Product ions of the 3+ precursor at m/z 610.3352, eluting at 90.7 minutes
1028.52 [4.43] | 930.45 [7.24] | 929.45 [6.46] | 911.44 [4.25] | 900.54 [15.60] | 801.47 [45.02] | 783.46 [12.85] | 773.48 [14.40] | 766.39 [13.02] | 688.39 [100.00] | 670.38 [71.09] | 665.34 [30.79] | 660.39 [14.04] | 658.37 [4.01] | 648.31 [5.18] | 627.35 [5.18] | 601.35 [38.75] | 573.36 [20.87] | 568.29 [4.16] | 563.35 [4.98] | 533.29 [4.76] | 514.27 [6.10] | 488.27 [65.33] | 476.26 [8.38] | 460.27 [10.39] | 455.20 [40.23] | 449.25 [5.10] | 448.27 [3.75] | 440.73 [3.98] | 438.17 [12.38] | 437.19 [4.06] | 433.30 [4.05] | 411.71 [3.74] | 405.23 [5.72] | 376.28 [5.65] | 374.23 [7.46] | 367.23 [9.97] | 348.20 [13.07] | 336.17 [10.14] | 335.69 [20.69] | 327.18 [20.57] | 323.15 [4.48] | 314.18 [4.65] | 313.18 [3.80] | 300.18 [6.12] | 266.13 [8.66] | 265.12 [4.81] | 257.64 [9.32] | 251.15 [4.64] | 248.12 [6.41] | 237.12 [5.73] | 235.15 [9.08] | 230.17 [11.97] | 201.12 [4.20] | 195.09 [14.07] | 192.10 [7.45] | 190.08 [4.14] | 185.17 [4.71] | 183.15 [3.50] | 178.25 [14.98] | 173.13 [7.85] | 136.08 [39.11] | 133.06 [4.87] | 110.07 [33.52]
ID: [TMT6plex]-GSNLSIVYTPLHGAGN
Confidence: 0.99
Mods: a TMT 6/10/11-plex tag on the N-terminus
Formula: C78[13C]4H130N21[15N]O25
Calculated mass: 1827.9682 Da
Error: +8.5 ppm
Bonds covered: 12 of 15
Source protein: Phosphoglucomutase (Dhaf_2815, B8FXC0)
Position in protein: 227-242
Termini: one end was not made by the enzyme
Annotated peaks: {"110.07": "imm(H)", "133.06": "y1", "136.08": "imm(Y)", "173.13": "internal LS-CO", "190.08": "y2", "195.09": "internal HG", "201.12": "internal LS", "230.17": "whole tag", "237.12": "internal YT-CO", "251.15": "internal LH", "265.12": "internal YT", "266.13": "internal HGA", "323.15": "internal HGAG", "348.20": "internal PLH", "374.23": "b2", "405.23": "internal PLHG", "438.17": "y5-NH3", "449.25": "internal TPLH", "455.20": "y5", "460.27": "a3", "476.26": "internal PLHGA", "488.27": "b3", "533.29": "internal PLHGAG", "568.29": "y6", "573.36": "a4", "601.35": "b4", "648.31": "y7-NH3", "660.39": "a5", "665.34": "y7", "670.38": "b5-H2O", "688.39": "b5", "766.39": "y8", "773.48": "a6", "783.46": "b6-H2O", "801.47": "b6", "900.54": "b7", "911.44": "y9-H2O", "929.45": "y9", "930.45": "y9 M+1", "1028.52": "y10"}

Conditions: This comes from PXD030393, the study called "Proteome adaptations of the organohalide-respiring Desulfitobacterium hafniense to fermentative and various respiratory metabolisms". Species of origin: Desulfitobacterium hafniense DCB-2. Recorded for this sample: strain: DCB-2; material: cells; extract: OFF-Gel peptide fraction; fraction: 09. The proteins underwent trypsin digestion. Setup: Orbitrap Fusion Lumos, HCD.